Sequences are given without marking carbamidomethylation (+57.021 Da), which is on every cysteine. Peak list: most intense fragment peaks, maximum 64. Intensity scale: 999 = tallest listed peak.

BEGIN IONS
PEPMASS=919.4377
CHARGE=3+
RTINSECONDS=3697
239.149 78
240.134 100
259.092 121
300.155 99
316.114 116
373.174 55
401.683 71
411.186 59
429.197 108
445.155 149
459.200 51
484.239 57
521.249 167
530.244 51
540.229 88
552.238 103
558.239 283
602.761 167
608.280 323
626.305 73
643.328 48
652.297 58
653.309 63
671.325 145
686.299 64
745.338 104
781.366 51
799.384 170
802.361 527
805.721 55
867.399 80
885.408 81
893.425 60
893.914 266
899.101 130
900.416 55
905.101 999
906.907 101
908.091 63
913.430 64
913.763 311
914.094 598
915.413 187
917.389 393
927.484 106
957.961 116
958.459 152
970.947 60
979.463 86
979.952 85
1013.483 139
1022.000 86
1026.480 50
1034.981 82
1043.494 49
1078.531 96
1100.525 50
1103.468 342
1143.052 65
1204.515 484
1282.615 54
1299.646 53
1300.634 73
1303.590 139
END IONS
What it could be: {"IGEEEIQKPEEK[Carbamyl]VTWDGHSGSMAR": "near certain"}
Modified residues: carbamylation on K12
Precursor error: +1.5 ppm
Intensity explained: 67%
Bond coverage: 15 of 23
Protein match: Splicing factor 3A subunit 1 (SF3A1, Q15459)
Residues: 488-511
Protein's organism: Homo sapiens
Measured neutral mass: 2755.291 Da
Order not fixed by the main ion series: I1-E3, P9-E11, G20-R24
Annotated peaks:
* 259.092 = int(EE)
* 300.155 = b(3)
* 316.114 = int(GEE)
* 373.174 = y(7)++
* 401.683 = y(8)++
* 411.186 = b(4)-H2O
* 429.197 = b(4)
* 445.155 = int(GEEE)
* 459.200 = y(9)++
* 484.239 = int(KPEE)
* 521.249 = y(5)
* 530.244 = a(5)
* 540.229 = b(5)-H2O
* 552.238 = y(10)++
* 558.239 = b(5)
* 602.761 = y(11)++
* 608.280 = y(6)
* 643.328 = a(6)
* 652.297 = y(12)++
* 653.309 = b(6)-H2O
* 671.325 = b(6)
* 745.338 = y(7)
* 781.366 = b(7)-H2O
* 799.384 = b(7)
* 802.361 = y(8)
* 906.907 = y(16)-NH3++
* 913.430 = precursor-H2O+++
* 913.763 = precursor-NH3+++
* 914.094 = precursor-NH3+++ M+1
* 915.413 = y(16)++
* 917.389 = y(9)
* 927.484 = b(8)
* 970.947 = y(17)-NH3++
* 979.463 = y(17)++
* 1034.981 = y(18)-NH3++
* 1043.494 = y(18)++
* 1103.468 = y(10)
* 1204.515 = y(11)
* 1282.615 = b(11)
* 1303.590 = y(12)

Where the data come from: Origin (species): Homo sapiens. Protease used: trypsin. Fragmentation type: HCD.